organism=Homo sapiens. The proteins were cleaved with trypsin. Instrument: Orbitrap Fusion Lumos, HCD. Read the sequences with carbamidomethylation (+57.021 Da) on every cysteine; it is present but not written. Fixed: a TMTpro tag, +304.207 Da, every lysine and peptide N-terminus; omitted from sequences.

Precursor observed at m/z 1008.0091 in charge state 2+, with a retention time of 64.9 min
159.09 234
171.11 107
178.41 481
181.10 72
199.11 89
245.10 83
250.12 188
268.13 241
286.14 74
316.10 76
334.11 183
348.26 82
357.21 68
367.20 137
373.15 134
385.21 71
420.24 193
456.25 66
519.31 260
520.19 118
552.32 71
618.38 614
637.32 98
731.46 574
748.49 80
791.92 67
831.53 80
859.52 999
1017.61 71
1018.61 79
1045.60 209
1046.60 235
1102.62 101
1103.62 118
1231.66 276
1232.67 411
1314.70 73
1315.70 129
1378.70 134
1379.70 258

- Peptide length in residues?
  Peptide length = 15 residues.

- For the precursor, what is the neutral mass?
  2014.004 Da. Working: subtract the proton mass 1.00728 from the m/z, then multiply by 2.

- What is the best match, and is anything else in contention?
  DVVLQWGEM(ox)PTSVAY [0.99]

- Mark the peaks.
  y6 (637.32); b1 (420.24); b2 (519.31); b3 (618.38); b4 (731.46); b5 (859.52); b6 (1045.60); b7 (1102.62); b8 (1231.66); b9 (1378.70); b9-CH4SO (1314.70); a5 (831.53); a6 (1017.61); internal VA (171.11); internal PT-H2O (181.10); internal PT (199.11); internal M(ox)P (245.10); internal PTS-H2O (268.13); internal PTS (286.14); internal GEM(ox)-H2O (316.10); internal GEM(ox) (334.11); internal WGE (373.15); internal PTSV (385.21); internal PTSVA (456.25); internal WGEM(ox) (520.19); immonium W (159.09); a6 iso1 (1018.61); b6 iso1 (1046.60); b7 iso1 (1103.62); b8 iso1 (1232.67)

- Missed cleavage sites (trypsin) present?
  Count: 0.

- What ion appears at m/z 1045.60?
  The peak at m/z 1045.60 belongs to b6, i.e. the first 6 residues (DVVLQW), charge 1+.

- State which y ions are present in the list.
  y6.